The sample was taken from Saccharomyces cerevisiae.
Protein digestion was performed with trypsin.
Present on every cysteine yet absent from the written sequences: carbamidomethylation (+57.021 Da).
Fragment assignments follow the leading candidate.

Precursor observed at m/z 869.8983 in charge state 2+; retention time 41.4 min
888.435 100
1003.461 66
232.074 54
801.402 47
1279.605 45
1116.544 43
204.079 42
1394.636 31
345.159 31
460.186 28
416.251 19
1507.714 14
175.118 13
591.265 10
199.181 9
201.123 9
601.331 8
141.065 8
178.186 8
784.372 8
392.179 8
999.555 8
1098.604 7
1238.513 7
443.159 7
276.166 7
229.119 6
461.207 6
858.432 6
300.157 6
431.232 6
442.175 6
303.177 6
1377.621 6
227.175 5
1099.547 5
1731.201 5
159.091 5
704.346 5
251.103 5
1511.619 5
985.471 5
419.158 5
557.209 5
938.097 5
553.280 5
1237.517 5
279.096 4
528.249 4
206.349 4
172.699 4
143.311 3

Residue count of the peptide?
Its length is 14 residues.

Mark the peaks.
y1 at 175.12; y2 at 303.18; y3 at 431.23; y4 at 591.27; y5 at 704.35; y6 at 801.40; y7 at 888.44; y8 at 1003.46; y9 at 1116.54; y10 at 1279.61; y11 at 1394.64; y12 at 1507.71; b2 at 232.07; b3 at 345.16; b4 at 460.19; y6-NH3 at 784.37; b4-H2O at 442.18; a2 at 204.08; internal LD-CO at 201.12; internal LD at 229.12; internal DY-CO at 251.10; internal DY at 279.10; internal ALD at 300.16; internal LDY at 392.18

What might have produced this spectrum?
CALDYLDSPLCQQR
Confidence in the match: 99%

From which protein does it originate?
1,3-beta-glucan synthase component FKS1 (FKS1, P38631), residues 331 to 344.

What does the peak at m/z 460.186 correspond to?
m/z 460.186 is assigned as b4, that is, the first 4 residues (CALD), charge 1+.

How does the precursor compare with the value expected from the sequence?
The theoretical m/z is 869.8980, which gives an error of +0.3 ppm.

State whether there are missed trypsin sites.
Missed sites: 0.